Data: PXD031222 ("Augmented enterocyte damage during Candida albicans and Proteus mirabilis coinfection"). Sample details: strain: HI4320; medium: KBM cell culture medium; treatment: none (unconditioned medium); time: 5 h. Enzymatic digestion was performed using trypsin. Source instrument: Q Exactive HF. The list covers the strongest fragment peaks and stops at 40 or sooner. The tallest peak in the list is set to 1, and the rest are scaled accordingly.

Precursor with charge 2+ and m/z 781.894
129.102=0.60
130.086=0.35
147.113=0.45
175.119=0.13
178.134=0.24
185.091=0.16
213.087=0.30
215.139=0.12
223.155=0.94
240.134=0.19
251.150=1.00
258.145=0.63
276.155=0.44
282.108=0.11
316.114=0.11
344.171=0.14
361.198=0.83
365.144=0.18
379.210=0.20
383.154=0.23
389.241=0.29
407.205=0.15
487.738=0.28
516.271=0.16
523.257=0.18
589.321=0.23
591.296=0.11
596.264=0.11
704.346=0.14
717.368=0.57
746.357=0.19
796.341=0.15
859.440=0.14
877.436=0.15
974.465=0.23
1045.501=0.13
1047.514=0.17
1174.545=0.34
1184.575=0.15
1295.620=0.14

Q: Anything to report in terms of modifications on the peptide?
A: The answer is no.

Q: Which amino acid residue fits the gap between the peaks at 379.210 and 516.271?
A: Delta = 137.061; match: histidine (H) (residue mass 137.059).

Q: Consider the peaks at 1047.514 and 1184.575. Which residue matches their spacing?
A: The observed gap, 137.061, agrees with the residue mass of histidine (H), 137.059.

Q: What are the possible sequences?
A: HLQHTEIDAEIEK
Confidence: 99%
Other candidates: none found

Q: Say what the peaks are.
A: y_1-18 at 129.10 | y_1-17 at 130.09 | y_1 at 147.11 | a_2 at 223.16 | b_2 at 251.15 | y_2-18 at 258.15 | y_2 at 276.16 | int DAE at 316.11 | b_3-18 at 361.20 | b_3 at 379.21 | y_3 at 389.24 | b_8(2+) at 487.74 | b_4 at 516.27 | b_9(2+) at 523.26 | y_5 at 589.32 | y_6 at 704.35 | b_6 at 746.36 | b_7 at 859.44 | b_8 at 974.47 | b_9 at 1045.50 | y_9 at 1047.51 | b_10 at 1174.55 | y_10 at 1184.58 | y_11-17 at 1295.62

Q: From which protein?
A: Uncharacterized protein (PMI3449, B4F2L6, Proteus mirabilis), residues 51 to 63.

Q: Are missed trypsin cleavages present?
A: Zero missed sites.

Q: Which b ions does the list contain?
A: b2, b3, b4, b6, b7, b8, b9 and b10.